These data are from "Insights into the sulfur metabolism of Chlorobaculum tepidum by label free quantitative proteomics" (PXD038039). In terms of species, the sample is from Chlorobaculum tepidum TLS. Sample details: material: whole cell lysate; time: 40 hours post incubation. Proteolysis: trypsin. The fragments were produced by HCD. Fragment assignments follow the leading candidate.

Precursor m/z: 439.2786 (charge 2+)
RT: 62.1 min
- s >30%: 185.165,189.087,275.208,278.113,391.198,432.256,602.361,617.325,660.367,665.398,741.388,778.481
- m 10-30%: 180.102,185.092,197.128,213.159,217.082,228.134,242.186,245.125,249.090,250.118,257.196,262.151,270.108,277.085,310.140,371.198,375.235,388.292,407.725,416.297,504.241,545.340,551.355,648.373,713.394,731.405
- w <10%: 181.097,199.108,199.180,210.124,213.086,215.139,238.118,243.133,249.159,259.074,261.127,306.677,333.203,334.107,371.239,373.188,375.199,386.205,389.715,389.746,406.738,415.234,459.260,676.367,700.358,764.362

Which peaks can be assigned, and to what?
275.208 is y2 +KK; 388.292 is y3 +L; 551.355 is y4 +Y; 665.398 is y5 +N; 333.203 is y5++; 778.481 is y6 +L; 389.746 is y6++; 213.159 is b2 +VL; 257.196 is y2-H2O; 648.373 is y5-NH3; 185.165 is a2; 391.198 is int LNY

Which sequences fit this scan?
VLNYLKK
Chance of being right: 0.99
Probably co-isolated: M[Oxidation]EGLGISR (2+, m/z 439.72): 262.151 is y2; 277.085 is b2; 334.107 is b3; 375.235 is y3; 432.256 is y4; 545.340 is y5; 602.361 is y6; 731.405 is y7